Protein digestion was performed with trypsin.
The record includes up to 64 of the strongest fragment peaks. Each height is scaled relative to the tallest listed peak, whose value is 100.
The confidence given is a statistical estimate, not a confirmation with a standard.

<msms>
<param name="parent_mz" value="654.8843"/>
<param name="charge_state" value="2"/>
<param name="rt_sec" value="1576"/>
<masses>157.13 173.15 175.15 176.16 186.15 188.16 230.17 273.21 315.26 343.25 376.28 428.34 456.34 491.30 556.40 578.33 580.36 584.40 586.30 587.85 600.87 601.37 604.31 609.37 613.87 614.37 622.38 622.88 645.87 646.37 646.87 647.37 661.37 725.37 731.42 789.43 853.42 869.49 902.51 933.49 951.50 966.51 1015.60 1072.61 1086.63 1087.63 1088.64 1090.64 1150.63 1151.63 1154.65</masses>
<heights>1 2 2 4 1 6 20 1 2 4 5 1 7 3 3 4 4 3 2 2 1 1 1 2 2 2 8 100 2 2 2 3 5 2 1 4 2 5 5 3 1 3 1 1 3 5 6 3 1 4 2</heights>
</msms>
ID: [+229.1629]-LLQM[+15.9949]SDK[+229.1629]
How sure: 0.99
Runners-up: none found
Cleavages seen: 6 of 6
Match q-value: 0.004
Protein: Proteasome subunit beta (HaLaN_22779, A0A6A0A409)
Protein positions: 42-48
Neutral mass: 1307.754 Da
Peak labels: whole tag at 230.17, a1+ at 315.26, b1+ at 343.25, y1+ at 376.28, a2+ at 428.34, b2+ at 456.34, y2+ at 491.30, a3+ at 556.40, y3+ at 578.33, b3+ at 584.40, parent-CH4SO++ at 622.88, parent-H2O++ at 645.87, parent-NH3++ at 646.37, parent-NH3++ 13C at 646.87, parent-NH3++ 13C2 at 647.37, y4-CH4SO+ at 661.37, y4+ at 725.37, b4+ at 731.42, y5-CH4SO+ at 789.43, y5+ at 853.42, b6-CH4SO+ at 869.49, y6-CH4SO+ at 902.51, b6+ at 933.49, y6+ at 966.51